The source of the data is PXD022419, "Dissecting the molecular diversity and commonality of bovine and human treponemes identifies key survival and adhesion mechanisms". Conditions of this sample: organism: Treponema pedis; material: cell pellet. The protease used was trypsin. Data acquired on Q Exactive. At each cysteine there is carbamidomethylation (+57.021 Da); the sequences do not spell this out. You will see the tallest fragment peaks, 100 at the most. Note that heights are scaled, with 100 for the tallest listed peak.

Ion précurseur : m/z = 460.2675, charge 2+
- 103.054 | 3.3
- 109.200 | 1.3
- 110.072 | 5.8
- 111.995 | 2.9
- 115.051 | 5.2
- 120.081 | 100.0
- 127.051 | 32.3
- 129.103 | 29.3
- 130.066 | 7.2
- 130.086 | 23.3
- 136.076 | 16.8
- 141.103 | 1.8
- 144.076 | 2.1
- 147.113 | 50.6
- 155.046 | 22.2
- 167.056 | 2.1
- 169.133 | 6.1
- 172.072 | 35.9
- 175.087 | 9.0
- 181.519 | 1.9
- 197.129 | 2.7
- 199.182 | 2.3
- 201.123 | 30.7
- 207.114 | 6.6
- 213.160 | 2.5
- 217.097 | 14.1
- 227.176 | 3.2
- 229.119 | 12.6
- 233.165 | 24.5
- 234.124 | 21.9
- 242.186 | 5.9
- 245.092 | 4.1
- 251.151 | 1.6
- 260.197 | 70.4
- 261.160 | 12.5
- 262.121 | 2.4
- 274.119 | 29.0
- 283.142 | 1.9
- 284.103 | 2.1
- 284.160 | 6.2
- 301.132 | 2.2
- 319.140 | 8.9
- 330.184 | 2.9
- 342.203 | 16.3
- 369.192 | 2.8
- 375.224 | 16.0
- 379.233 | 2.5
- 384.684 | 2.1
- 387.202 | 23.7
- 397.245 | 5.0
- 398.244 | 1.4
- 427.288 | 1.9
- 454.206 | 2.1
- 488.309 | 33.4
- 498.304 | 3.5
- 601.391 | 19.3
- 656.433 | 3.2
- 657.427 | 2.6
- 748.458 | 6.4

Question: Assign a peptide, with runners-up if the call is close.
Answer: GNFILDIK
Confidence: 0.99

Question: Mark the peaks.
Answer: 120.081 Imm-F, 129.103 y1-H2O, 130.086 y1-NH3, 144.076 a2, 147.113 y1, 155.046 b2-NH3, 172.072 b2, 199.182 IL-CO internal, 201.123 LD-CO internal, 227.176 IL internal, 229.119 LD internal, 233.165 FI-CO internal, 234.124 NF-CO internal, 242.186 y2-H2O, 260.197 y2, 261.160 FI internal, 262.121 NF internal, 301.132 b3-H2O, 319.140 b3, 342.203 ILD internal, 375.224 y3, 488.309 y4, 601.391 y5, 748.458 y6